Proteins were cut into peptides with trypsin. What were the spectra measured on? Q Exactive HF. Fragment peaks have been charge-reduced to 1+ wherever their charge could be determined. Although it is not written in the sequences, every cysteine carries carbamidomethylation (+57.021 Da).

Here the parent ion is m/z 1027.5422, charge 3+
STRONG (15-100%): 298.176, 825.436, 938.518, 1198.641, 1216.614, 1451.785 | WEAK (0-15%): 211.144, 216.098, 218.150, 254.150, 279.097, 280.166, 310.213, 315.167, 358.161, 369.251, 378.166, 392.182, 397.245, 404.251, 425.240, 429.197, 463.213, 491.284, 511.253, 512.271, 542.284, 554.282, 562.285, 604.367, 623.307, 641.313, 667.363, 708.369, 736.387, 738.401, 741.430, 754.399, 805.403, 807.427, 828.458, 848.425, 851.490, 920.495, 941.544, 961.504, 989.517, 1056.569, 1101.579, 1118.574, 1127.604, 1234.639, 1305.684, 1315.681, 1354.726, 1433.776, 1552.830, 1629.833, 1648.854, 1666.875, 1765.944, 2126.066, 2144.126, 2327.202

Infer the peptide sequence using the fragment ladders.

The precursor appears at m/z 1027.5422 with charge 3+; its neutral mass is 3079.605 Da.

We read the y series from the C-terminus, starting from water plus a proton (19.018):
y2 218.150: +199.132 = possibly A + K
y4 404.251: +186.101 = possibly S + V
y5 491.284: +87.033 = S
y6 604.367: +113.083 = L/I
y7 741.430: +137.063 = H
y8 828.458: +87.028 = S
y9 941.544: +113.086 = L/I
y10 1056.569: +115.025 = D
y11 1127.604: +71.035 = A
y12 1198.641: +71.037 = A
y ion 1354.726: +156.085 = possibly R, or G + V
y ion 1451.785: +97.059 = P
y ion 1552.830: +101.045 = T
y ion 1666.875: +114.045 = N
y ion 1765.944: +99.069 = V
Last y ion to MH+: 1314.67 = residues not identified by this step

b series from the N-terminal end, starting value H+ (1.007):
b ion 298.176: +297.169 = residues not identified by this step
b ion 397.245: +99.069 = V
b ion 512.271: +115.026 = D
b ion 641.313: +129.042 = E
b ion 754.399: +113.086 = L/I
b ion 825.436: +71.037 = A
b ion 938.518: +113.082 = L/I
b ion 1101.579: +163.061 = Y
b ion 1216.614: +115.035 = D
b ion 1315.681: +99.067 = V
b ion 1629.833: +314.152 = possibly Q + W

Sequence with mass gaps: (297.169 Da)VDELALYDVVNTP(156.085 Da)AADLSHLS(186.101 Da)(199.132 Da). Any L could be I.

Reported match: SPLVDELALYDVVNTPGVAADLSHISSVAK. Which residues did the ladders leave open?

297.169 Da is SPL, whose residues add up to 297.169.
156.085 Da is GV, whose residues add up to 156.090.
186.101 Da is SV, whose residues add up to 186.100.
199.132 Da is AK, whose residues add up to 199.132.
Peptide mass: 3079.608 Da (calculated).

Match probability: 0.98
What each peak is: 218.15 y(2), 404.25 y(4), 491.28 y(5), 604.37 y(6), 741.43 y(7), 828.46 y(8), 941.54 y(9), 1056.57 y(10), 1127.60 y(11), 1198.64 y(12), 1354.73 y(14), 1451.79 y(15), 1552.83 y(16), 1666.88 y(17), 1765.94 y(18), 298.18 b(3), 397.25 b(4), 512.27 b(5), 641.31 b(6), 754.40 b(7), 825.44 b(8), 938.52 b(9), 1101.58 b(10), 1216.61 b(11), 1315.68 b(12), 1629.83 b(15), 1433.78 y(15)-18, 1648.85 y(17)-18, 2126.07 y(21)-17, 280.17 b(3)-18, 623.31 b(6)-18, 736.39 b(7)-18, 807.43 b(8)-18, 369.25 a(4), 211.14 int(PL), 216.10 int(NT), 254.15 int(PGV), 279.10 int(YD), 310.21 int(PLV), 315.17 int(VNT), 358.16 int(DEL), 378.17 int(YDV), 392.18 int(LYD), 425.24 int(PLVD), 429.20 int(DELA), 511.25 int(PGVAAD), 554.28 int(PLVDE), 667.36 int(PLVDEL)